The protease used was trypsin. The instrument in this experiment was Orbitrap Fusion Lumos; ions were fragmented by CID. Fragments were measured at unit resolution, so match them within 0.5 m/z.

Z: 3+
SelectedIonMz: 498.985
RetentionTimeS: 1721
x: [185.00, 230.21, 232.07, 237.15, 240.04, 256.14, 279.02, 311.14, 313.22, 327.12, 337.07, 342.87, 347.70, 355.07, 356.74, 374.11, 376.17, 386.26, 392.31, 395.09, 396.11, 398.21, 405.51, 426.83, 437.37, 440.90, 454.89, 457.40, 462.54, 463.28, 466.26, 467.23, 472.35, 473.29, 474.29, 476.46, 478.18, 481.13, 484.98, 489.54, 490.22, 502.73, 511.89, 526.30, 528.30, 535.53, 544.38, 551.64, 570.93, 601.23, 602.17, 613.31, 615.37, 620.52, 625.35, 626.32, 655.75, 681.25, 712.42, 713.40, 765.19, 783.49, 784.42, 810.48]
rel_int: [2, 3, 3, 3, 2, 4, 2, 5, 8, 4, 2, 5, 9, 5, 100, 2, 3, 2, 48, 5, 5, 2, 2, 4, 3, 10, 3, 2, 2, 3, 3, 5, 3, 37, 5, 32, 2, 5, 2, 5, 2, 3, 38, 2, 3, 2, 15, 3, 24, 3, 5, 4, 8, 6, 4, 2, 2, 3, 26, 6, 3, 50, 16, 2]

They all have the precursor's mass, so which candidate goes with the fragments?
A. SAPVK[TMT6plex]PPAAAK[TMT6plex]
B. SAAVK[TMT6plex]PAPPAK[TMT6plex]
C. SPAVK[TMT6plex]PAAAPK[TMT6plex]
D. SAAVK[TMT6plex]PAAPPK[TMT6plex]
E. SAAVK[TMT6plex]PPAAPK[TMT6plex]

C: SPAVK[TMT6plex]PAAAPK[TMT6plex]. The counts of b and y ions that match are 11 for A, 9 for B, 19 for C, 11 for D and 14 for E.

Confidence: high, 99%
Fragment annotation:
  376.17 y1
  473.29 y2
  544.38 y3
  615.37 y4
  783.49 y6
  392.31 y6^2
  570.93 y7^2
  620.52 y8^2
  256.14 b3
  355.07 b4
  712.42 b5
  356.74 b5^2
  440.90 b7^2
  476.46 b8^2
  511.89 b9^2
  526.30 y3-H2O
  347.70 b5-H2O^2
  474.29 y2 isotope
  713.40 b5 isotope
  784.42 y6 isotope